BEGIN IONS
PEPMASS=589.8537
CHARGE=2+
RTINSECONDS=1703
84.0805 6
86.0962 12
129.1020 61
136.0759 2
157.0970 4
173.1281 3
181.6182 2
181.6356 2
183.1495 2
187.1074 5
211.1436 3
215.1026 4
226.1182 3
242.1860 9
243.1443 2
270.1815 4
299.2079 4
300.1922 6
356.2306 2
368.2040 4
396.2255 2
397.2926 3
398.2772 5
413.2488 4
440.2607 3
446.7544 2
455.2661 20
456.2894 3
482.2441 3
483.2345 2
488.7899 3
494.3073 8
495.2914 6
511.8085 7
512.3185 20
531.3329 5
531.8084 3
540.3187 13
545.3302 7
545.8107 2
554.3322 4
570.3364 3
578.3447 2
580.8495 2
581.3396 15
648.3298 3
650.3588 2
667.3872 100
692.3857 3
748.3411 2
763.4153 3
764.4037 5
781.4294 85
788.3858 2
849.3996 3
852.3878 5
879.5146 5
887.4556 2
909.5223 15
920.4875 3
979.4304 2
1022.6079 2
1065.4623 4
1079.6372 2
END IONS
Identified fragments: 84.0805 [imm K-NH3]; 86.0962 [imm L/I]; 129.1020 [a2]; 157.0970 [b2]; 183.1495 [internal-PI-CO]; 211.1436 [internal-PI]; 242.1860 [a3]; 243.1443 [internal-KN]; 270.1815 [b3]; 299.2079 [internal-GLK]; 300.1922 [y3]; 356.2306 [internal-LKN]; 368.2040 [internal-PNR]; 398.2772 [b4]; 413.2488 [internal-GLKN]; 440.2607 [b8²⁺]; 446.7544 [y8-NH3²⁺]; 455.2661 [y8²⁺]; 456.2894 [y4]; 482.2441 [internal-NPNR]; 488.7899 [b9²⁺]; 494.3073 [b5-H2O]; 495.2914 [b5-NH3]; 511.8085 [y9²⁺]; 512.3185 [b5]; 531.8084 [y10-NH3²⁺]; 540.3187 [y10²⁺]; 545.3302 [b10²⁺]; 570.3364 [y5]; 580.8495 [parent-H2O²⁺]; 581.3396 [parent-NH3²⁺]; 650.3588 [y6-NH3]; 667.3872 [y6]; 764.4037 [y7-NH3]; 781.4294 [y7]; 879.5146 [b8]; 909.5223 [y8]; 1022.6079 [y9]; 1079.6372 [y10]
Putative peptide: VGLKNPNRPIA
How sure: 99%
Alternative assignments: none close
Mods: none
Chemical formula: C52H91N17O14
Explained intensity: 86%
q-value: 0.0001
Precursor neutral mass: 1177.693 Da
Residues the ladder does not order: none

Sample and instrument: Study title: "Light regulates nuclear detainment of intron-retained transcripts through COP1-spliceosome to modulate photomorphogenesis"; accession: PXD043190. Source species: Arabidopsis thaliana. Sample conditions: genotype: DCS3 overexpression (HA tag); treatment: immunoprecipitation bait DCS3 (HA tag). Proteins were digested with trypsin. Peptides were fragmented with HCD and the spectra were recorded on Orbitrap Fusion.